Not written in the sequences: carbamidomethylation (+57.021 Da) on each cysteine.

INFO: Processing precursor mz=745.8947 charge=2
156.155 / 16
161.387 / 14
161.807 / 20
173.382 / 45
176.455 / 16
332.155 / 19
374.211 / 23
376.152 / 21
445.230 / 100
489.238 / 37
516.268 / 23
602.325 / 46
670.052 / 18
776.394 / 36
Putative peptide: ILM[Oxidation]LDIPYAPSEL
Assignment confidence: 0.90
PTMs: oxidation on M3
Monoisotopic mass: 1489.7738 Da
Explained intensity: 66%
Cleavages seen: 5 of 12
Source protein: Branched-chain-amino-acid aminotransferase (ilvE2, A0A0D8FYL4)
Peptide ends: one end was not made by the enzyme
Residues the ladder does not order: I1-M3, L4-D5, P7-Y8, P10-L13
Marked peaks: 374.211 = b3+ | 376.152 = int(M[Oxidation]LD) | 445.230 = y4+ | 489.238 = int(LM[Oxidation]LD) | 516.268 = y5+ | 602.325 = b5+ | 776.394 = y7+

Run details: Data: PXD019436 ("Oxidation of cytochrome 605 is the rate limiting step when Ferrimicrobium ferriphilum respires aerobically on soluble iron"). The sample is from Ferrimicrobium acidiphilum DSM 19497. Sample details: strain: DSM 19497; material: cells. Cleavage enzyme: trypsin. Spectra were acquired by HCD fragmentation; the instrument was Orbitrap Fusion.